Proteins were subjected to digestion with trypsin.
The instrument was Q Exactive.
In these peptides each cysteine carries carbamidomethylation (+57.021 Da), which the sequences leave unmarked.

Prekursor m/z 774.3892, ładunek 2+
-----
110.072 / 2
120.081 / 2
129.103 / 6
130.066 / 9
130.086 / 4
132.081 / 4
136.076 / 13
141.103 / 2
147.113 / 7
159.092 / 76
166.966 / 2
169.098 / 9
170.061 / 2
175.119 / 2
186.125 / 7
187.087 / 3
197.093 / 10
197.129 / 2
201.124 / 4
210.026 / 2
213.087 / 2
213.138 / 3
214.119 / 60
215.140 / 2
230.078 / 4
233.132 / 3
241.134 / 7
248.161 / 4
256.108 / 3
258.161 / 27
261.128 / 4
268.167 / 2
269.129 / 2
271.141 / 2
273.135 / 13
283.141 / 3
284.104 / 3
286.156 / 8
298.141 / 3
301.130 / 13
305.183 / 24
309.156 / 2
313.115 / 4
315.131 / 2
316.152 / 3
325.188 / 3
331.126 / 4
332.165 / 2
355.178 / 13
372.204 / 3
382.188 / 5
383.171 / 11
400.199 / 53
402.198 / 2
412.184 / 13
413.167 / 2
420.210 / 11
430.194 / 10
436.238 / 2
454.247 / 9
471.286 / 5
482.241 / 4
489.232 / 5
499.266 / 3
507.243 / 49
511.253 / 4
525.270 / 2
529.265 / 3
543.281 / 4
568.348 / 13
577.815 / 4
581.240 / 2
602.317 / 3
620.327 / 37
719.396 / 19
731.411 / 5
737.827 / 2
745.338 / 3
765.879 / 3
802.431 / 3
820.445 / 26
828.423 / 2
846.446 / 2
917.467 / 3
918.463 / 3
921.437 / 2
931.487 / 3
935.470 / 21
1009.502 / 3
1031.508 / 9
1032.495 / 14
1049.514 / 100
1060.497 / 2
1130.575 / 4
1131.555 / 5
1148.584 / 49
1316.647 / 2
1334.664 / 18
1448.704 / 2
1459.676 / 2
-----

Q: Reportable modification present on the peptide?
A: Nope.

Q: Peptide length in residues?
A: It contains 14 residues.

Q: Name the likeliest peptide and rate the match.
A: VNWVNDTVISDGTK, 99%

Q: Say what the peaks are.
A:
  1049.514 y10
  159.092 imm. W
  214.119 b2
  400.199 b3
  1148.584 y11
  507.243 y5
  620.327 y6
  258.161 int WV-CO
  820.445 y8
  305.183 y3
  935.470 y9
  719.396 y7
  1334.664 y12
  1032.495 y10-NH3
  273.135 int NW-CO
  301.130 int NW
  420.210 y4
  383.171 b3-NH3
  197.093 b2-NH3
  430.194 int VNDT
  1031.508 y10-H2O
  286.156 int WV
  147.113 y1
  186.125 a2
  129.103 y1-H2O
  1131.555 y11-NH3
  382.188 b3-H2O
  489.232 y5-H2O
  331.126 int NDT
  201.124 int TV
  313.115 int NDT-H2O
  248.161 y2
  230.078 int ND
  1130.575 y11-H2O
  482.241 b4-NH3
  130.086 y1-NH3
  602.317 y6-H2O
  372.204 a3
  298.141 int DTV-H2O
  765.879 precursor-NH3²⁺
  499.266 b4
  917.467 y9-H2O
  802.431 y8-H2O
  316.152 int DTV
  402.198 y4-H2O
  1448.704 y13
  1316.647 y12-H2O
Likely co-fragmented peptide: M(+15.99)LAVTSQYSNEAYDYPPNIK (3+), giving b2 261.128, b3 332.165, y5 568.348, y6 731.411, y8 1009.502